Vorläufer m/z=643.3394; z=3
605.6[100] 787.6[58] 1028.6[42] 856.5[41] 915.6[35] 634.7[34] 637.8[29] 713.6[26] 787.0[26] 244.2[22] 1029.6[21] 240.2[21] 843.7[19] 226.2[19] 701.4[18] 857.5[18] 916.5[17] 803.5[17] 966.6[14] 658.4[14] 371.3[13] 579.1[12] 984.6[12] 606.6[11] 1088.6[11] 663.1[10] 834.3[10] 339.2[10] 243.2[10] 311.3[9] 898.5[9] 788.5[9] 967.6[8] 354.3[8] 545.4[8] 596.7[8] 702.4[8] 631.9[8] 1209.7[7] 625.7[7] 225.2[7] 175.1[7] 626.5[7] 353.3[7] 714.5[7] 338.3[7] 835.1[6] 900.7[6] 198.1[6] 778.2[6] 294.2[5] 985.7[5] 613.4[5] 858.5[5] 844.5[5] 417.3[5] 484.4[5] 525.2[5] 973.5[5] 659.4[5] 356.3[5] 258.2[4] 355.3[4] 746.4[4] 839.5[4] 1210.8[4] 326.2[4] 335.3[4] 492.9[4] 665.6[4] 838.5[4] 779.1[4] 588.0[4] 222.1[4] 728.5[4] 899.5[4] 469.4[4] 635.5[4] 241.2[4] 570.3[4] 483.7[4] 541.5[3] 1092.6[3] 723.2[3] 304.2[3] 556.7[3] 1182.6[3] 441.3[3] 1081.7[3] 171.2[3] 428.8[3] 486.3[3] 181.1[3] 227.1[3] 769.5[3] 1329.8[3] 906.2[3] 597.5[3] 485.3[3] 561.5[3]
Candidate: QNIFTDPQKPMRVEPK (99%)
PTMs: none
Theoretical neutral mass: 1926.9986 Da
Explained intensity: 42%
Cleavages seen: 9 of 15
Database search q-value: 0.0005
Observed mass: 1926.996 Da
Marked peaks: 605.6 is y10²⁺; 856.5 is y7; 637.8 is parent-H2O³⁺; 713.6 is y12²⁺; 787.0 is y13²⁺; 244.2 is y2; 843.7 is y14²⁺; 226.2 is y2-H2O or b2-NH3; 701.4 is b6-H2O; 857.5 is y7 13C; 966.6 is y8-H2O; 984.6 is y8; 663.1 is y11²⁺; 339.2 is b3-NH3; 243.2 is b2; 967.6 is y8-H2O 13C; 1209.7 is y10; 225.2 is b2-H2O; 338.3 is b3-H2O; 900.7 is y15²⁺; 985.7 is y8 13C; 839.5 is y7-NH3; 1210.8 is y10 13C; 492.9 is y8²⁺; 838.5 is y7-H2O

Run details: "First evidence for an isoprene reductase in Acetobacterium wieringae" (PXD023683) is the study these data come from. Experimental condition: organism: enrichment culture (Acetobacterium wieringae and Comamonas sp.); material: cells; medium: H2/bicarbonate minimal medium; treatment: no isoprene; time: 10 days. The protease here was trypsin. MS instrument: Orbitrap Fusion Lumos | fragmentation: HCD. Expect fragment mass errors of up to 0.5 m/z.